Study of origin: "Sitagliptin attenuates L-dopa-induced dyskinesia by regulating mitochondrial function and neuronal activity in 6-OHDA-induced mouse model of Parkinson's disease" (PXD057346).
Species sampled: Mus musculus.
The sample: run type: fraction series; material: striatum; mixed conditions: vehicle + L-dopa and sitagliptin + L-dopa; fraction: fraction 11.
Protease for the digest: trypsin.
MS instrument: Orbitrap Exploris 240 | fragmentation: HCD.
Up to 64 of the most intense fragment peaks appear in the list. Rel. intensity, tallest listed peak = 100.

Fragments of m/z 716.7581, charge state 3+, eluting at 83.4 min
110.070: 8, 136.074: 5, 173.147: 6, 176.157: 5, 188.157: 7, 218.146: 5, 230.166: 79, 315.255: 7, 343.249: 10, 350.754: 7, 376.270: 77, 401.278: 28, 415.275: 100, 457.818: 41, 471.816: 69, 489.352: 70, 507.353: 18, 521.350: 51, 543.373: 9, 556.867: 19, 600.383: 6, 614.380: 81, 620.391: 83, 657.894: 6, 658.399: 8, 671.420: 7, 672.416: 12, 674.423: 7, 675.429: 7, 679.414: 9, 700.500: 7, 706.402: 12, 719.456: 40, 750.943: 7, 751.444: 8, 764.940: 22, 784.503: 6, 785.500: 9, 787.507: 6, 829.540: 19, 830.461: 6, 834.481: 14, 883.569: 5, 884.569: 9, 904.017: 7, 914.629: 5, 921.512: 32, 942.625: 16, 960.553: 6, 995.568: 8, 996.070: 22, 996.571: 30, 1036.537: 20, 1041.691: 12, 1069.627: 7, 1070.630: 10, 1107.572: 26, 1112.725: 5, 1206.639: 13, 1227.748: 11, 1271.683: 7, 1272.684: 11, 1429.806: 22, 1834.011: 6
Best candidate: [TMT6plex]-LK[TMT6plex]EIVADSDVMLK[TMT6plex]
Posterior probability: 99%
Modified residues: a TMT 6/10/11-plex tag on the N-terminus, a TMT 6/10/11-plex tag on K2 and a TMT 6/10/11-plex tag on K13; Molecular formula: C88[13C]12H173N18[15N]3O27S; Theoretical neutral mass: 2147.2844 Da; Matched intensity: 74%; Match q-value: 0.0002; Neutral mass: 2147.252 Da; Order not fixed by the main ion series: none
Identified fragments:
b(3)++ 415.275
y(3) 620.391
b(7)++ 614.380
intact tag 230.166
y(1) 376.270
y(2) 489.352
b(4)++ 471.816
b(5)++ 521.350
y(4) 719.456
y(6) 921.512
y(8) 1107.572
b(10)++ 764.940
b(9) 1429.806
y(7) 1036.537
b(3) 829.540
b(6)++ 556.867
b(4) 942.625
y(5) 834.481
y(9) 1206.639
b(9)-H2O++ 706.402
b(5) 1041.691
b(7) 1227.748
b(1) 343.249
b(8)++ M+1 658.399
b(2)++ 350.754
a(1) 315.255
b(2) 700.500
b(8)++ 657.894
b(11)++ 830.461
internal K[TMT6plex]EI 600.383
b(6) 1112.725
a(4) 914.629